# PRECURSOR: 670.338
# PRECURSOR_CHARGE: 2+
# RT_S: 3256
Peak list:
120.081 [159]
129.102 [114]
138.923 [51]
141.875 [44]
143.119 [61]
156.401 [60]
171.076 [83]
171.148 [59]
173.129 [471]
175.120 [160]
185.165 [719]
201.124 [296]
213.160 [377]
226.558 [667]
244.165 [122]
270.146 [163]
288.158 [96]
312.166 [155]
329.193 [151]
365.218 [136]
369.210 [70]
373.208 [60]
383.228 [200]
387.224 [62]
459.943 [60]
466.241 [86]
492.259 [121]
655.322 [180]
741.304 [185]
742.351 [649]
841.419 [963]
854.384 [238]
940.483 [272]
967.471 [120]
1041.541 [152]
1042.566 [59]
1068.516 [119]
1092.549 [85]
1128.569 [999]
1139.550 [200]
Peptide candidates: {"TVATILC(+57.02)DGAYR": "99%"}
Modifications: carbamidomethylation on C7
Monoisotopic mass: 1338.6602 Da
Intensity explained: 23%
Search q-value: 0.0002
Observed mass: 1338.661 Da
Residues whose order the peaks leave open: T1-V2, C7-D8, G9-Y11
Peak assignments: 173.129 a2, 175.120 y1, 201.124 b2, 244.165 a3, 373.208 b4, 466.241 y4, 741.304 y6, 854.384 y7, 967.471 y8, 1068.516 y9, 1139.550 y10

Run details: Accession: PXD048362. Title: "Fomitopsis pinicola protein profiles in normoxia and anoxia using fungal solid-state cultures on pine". The sample was prepared from Fomitopsis pinicola. Protease for the digest: trypsin. Data acquired on Orbitrap Exploris 480.